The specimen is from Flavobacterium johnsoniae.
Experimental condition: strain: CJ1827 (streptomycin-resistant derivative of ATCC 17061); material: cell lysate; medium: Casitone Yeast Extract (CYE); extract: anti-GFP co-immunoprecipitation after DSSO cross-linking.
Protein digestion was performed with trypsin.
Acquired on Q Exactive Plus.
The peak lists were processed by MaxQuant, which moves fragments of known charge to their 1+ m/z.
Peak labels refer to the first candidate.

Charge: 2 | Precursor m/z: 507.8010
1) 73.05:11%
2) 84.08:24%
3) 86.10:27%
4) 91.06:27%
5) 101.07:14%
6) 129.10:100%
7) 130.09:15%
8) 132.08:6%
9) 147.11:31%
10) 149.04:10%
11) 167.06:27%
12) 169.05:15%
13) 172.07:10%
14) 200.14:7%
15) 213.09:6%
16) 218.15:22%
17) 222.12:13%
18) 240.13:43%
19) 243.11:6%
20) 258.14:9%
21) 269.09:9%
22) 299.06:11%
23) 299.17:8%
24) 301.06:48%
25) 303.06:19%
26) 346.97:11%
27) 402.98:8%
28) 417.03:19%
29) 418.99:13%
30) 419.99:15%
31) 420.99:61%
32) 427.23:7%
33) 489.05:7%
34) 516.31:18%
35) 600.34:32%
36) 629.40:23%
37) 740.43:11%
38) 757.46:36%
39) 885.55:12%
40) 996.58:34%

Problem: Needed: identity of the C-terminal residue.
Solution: K (lysine).

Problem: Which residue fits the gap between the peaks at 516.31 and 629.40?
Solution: That is a gap of 113.09, so it matches leucine or isoleucine (L/I) (residue mass 113.08).

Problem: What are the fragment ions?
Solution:
  147.11 y1 +K
  218.15 y2 +A
  516.31 y5 +NAI
  629.40 y6 +I
  757.46 y7 +Q
  885.55 y8 +K
  258.14 b2 +EK
  129.10 y1-18
  130.09 y1-17
  200.14 y2-18
  740.43 y7-17
  240.13 b2-18
  299.17 internal INA
  427.23 internal QINA
  84.08 imm(K-17)
  86.10 imm(L/I)
  101.07 imm(Q)

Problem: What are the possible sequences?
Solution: EKQINAIAK
Confidence: 0.99

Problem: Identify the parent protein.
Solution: Periplasmic chaperone for outer membrane proteins SurA (SAMN05444388_11337, A0A1M5U7T8), residues 438 to 446 (other genes whose proteins hold it: 1).

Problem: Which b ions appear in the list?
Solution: b2.

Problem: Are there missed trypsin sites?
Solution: 1, C-terminal to K2.